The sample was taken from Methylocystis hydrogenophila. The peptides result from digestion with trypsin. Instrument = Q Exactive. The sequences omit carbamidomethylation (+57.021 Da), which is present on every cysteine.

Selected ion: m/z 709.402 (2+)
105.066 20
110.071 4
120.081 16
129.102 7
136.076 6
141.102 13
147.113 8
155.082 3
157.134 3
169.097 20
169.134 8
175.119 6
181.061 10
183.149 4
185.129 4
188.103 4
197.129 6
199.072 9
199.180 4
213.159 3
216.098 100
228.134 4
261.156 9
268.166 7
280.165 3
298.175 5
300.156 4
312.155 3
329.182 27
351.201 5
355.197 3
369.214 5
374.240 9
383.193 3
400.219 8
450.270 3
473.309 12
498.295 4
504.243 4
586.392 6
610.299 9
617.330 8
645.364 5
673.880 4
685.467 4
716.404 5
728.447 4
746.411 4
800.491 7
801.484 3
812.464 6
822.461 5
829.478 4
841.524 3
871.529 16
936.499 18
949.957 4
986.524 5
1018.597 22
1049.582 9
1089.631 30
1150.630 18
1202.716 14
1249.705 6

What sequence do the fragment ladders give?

The neutral mass of the precursor (m/z 709.402, 2+) is 1416.789 Da.

y series read C-terminus first; origin at water plus a proton (19.018):
y1 147.113: +128.095 = K
y2 261.156: +114.043 = N
y3 374.240: +113.084 = L/I
y4 473.309: +99.069 = V
y5 586.392: +113.083 = L/I
y6 685.467: +99.075 = V
y7 800.491: +115.024 = D
y8 871.529: +71.038 = A
y9 1018.597: +147.068 = F
y10 1089.631: +71.034 = A
y11 1202.716: +113.085 = L/I
The gap from the last y ion to the whole peptide (MH+) is 215.08, which corresponds to tentatively N + T, or Q + S, order unknown

In the b series, reading runs from the N-terminus and begins at a proton (1.007):
b2 216.098: +215.091 = tentatively N + T, or Q + S, order unknown
b3 329.182: +113.084 = L/I
b4 400.219: +71.037 = A

Combined: <215.091>LAFADVLVLNK. These steps give only the mass of each gap. Mass does not tell L from I, so L stands for either.

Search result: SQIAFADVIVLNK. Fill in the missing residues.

SQ accounts for the 215.091 gap (calc. 215.091).
Its calculated mass is 1416.798 Da, and the precursor gives 1416.789.

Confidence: confident, 99%
Fragment ions: 147.113 [y1]; 261.156 [y2]; 374.240 [y3]; 473.309 [y4]; 586.392 [y5]; 685.467 [y6]; 800.491 [y7]; 871.529 [y8]; 1018.597 [y9]; 1089.631 [y10]; 1202.716 [y11]; 216.098 [b2]; 329.182 [b3]; 400.219 [b4]; 129.102 [y1-H2O]; 199.072 [b2-NH3]; 312.155 [b3-NH3]; 383.193 [b4-NH3]; 188.103 [a2]; 157.134 [int(IA-CO)]; 185.129 [int(IA)]; 213.159 [int(VI)]; 228.134 [int(LN)]; 120.081 [imm F]